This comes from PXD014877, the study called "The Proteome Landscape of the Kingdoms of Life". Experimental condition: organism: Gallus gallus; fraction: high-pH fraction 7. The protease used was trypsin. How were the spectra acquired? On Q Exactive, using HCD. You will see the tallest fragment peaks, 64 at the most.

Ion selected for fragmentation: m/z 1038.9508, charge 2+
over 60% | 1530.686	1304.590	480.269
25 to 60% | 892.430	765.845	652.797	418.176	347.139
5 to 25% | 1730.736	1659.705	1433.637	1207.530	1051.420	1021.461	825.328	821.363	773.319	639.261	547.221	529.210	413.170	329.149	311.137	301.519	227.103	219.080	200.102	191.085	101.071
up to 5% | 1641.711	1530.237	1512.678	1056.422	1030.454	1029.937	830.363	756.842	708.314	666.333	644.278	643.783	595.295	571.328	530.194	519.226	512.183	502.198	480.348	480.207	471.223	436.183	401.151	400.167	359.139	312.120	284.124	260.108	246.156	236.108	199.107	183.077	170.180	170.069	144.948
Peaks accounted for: 246.156 (y2) | 480.269 (y4) | 595.295 (y5) | 666.333 (y6) | 892.430 (y8) | 1021.461 (y9) | 1207.530 (y11) | 1304.590 (y12) | 652.797 (y12^2) | 1433.637 (y13) | 1530.686 (y14) | 765.845 (y14^2) | 1659.705 (y15) | 830.363 (y15^2) | 219.080 (b2) | 347.139 (b3) | 418.176 (b4) | 547.221 (b5) | 644.278 (b6) | 773.319 (b7) | 1056.422 (b10) | 708.314 (y13-H2O^2) | 1512.678 (y14-H2O) | 756.842 (y14-H2O^2) | 1641.711 (y15-H2O) | 821.363 (y15-H2O^2) | 400.167 (b4-H2O) | 401.151 (b4-NH3) | 529.210 (b5-H2O) | 530.194 (b5-NH3) | 191.085 (a2) | 519.226 (a5) | 1029.937 (precursor-H2O^2) | 199.107 (EP-CO internal) | 200.102 (QA internal) | 227.103 (EP internal) | 260.108 (MQ internal) | 284.124 (EPG internal) | 413.170 (EPGE internal) | 639.261 (PEPGEE internal) | 101.071 (Q immonium)
Top candidate: SMQAEPEPGEEPEADPHAR
Certainty: 99%
Calculated mass: 2075.8854 Da
Precursor error: +0.8 ppm
Matched intensity: 88%
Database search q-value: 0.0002
Order taken from the database: S1-M2, G9-E10, P12-E13, P16-H17, A18-R19